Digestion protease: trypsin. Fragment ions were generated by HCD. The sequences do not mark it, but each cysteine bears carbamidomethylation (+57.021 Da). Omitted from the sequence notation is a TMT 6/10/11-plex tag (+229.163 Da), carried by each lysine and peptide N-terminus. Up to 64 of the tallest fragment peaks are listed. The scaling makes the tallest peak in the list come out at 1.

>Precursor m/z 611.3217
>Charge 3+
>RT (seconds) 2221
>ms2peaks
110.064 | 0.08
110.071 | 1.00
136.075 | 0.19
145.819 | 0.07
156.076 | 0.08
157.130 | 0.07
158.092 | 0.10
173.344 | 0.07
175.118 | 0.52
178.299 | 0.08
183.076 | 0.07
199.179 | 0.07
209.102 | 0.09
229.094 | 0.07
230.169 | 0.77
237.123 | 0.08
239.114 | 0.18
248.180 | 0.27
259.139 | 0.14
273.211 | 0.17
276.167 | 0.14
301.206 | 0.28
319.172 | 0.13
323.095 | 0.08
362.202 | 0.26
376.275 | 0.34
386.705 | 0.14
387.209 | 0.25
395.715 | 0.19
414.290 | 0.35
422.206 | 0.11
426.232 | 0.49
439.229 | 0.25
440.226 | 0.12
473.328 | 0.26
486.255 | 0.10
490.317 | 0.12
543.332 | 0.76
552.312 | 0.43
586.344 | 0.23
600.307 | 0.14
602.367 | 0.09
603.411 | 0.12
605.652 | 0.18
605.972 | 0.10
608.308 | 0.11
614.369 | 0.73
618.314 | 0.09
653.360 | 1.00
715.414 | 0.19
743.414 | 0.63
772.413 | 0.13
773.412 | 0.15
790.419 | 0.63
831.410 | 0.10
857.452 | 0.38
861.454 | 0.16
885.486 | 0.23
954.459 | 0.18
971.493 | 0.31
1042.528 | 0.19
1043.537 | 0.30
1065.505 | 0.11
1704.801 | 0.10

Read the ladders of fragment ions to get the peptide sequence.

The precursor at m/z 611.3217, charge 3+, has a neutral mass of 1830.943 Da.

y-ion series, C-terminus onward, starting at 19.018 (water plus a proton):
y1 175.118: +156.100 = R
y2 276.167: +101.049 = T
y3 439.229: +163.062 = Y
y4 552.312: +113.083 = L/I
y5 653.360: +101.048 = T
y6 790.419: +137.059 = H
y7 861.454: +71.035 = A
Between the last y ion and the whole peptide (MH+): 970.50 = an unresolved gap

Stepping through the b ions from the N-terminus, beginning from a proton (1.007):
b1 301.206: +300.199 = A with the terminal +229.16
b2 414.290: +113.084 = L/I
b3 543.332: +129.042 = E
b4 614.369: +71.037 = A
b5 743.414: +129.045 = E
b6 857.452: +114.038 = N
b7 971.493: +114.041 = N
b8 1042.528: +71.035 = A

The sequence assigned to this spectrum is ALEAENNAHTIYTR, and its computed mass is 1830.943 Da. Note that the steps do not separate L from I.

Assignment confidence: secure
Labelled peaks:
  110.071 imm. H
  653.360 y5
  230.169 cleaved tag
  543.332 b3
  614.369 b4
  790.419 y6
  743.414 b5
  175.118 y1
  552.312 y4
  857.452 b6
  414.290 b2
  971.493 b7
  301.206 b1
  439.229 y3
  1042.528 b8
  395.715 y6++
  715.414 a5
  136.075 imm. Y
  239.114 int. HT
  273.211 a1
  861.454 y7
  276.167 y2
  386.705 y6-H2O++
  259.139 y2-NH3
  772.413 y6-H2O
  422.206 y3-NH3
  158.092 y1-NH3
  209.102 int. AH
  229.094 int. NN